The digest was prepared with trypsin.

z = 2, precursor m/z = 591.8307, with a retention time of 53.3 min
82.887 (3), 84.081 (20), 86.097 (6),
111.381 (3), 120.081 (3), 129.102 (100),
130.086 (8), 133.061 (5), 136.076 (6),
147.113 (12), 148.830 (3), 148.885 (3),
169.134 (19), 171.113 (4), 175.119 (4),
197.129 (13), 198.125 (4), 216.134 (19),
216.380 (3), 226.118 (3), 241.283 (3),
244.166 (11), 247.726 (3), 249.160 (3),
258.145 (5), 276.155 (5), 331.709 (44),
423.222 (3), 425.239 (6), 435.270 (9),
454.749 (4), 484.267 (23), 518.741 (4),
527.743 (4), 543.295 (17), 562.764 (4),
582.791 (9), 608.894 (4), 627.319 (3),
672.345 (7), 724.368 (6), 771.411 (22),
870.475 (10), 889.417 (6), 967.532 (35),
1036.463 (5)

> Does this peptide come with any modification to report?
None.

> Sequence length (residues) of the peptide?
11 residues.

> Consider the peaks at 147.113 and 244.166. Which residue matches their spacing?
The separation is 97.053, consistent with proline (P) at residue mass 97.053.

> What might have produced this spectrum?
SKPVVEPMAPK
Match probability: 99%

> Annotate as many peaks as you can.
Imm-K-NH3 84.081, y1-H2O 129.102, y1-NH3 130.086, y1 147.113, b2-H2O 198.125, b2 216.134, y2 244.166, internal PVVE 425.239, y9++ 484.267, y5 543.295, y6 672.345, y7 771.411, y8 870.475, y9 967.532

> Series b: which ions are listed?
b2.

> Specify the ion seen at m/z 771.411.
The signal at m/z 771.411 is annotated y7: the last 7 residues (VEPMAPK), charge 1+.